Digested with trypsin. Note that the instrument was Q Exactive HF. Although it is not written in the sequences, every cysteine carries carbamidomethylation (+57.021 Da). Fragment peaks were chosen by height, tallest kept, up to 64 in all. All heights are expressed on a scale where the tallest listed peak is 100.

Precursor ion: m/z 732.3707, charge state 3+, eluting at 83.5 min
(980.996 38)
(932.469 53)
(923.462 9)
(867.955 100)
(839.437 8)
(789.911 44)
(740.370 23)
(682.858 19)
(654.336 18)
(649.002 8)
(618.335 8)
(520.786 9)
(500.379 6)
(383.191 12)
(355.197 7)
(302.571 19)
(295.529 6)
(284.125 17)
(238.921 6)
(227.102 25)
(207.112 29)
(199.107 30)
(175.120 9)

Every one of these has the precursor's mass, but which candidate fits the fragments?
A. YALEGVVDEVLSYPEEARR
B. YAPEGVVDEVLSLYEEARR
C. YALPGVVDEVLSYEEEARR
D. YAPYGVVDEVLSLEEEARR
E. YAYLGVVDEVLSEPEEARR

Option B.

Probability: 99%
Fragment assignments: 867.955 [y15++]; 932.469 [y16++]; 789.911 [y13++]; 980.996 [y17++]; 199.107 [int. PE-CO]; 207.112 [a2]; 227.102 [int. PE]; 740.370 [y12++]; 682.858 [y11++]; 654.336 [y17+++]; 284.125 [int. PEG]; 383.191 [int. PEGV]; 175.120 [y1]; 923.462 [y16-H2O++]; 618.335 [y10++]; 839.437 [y14++]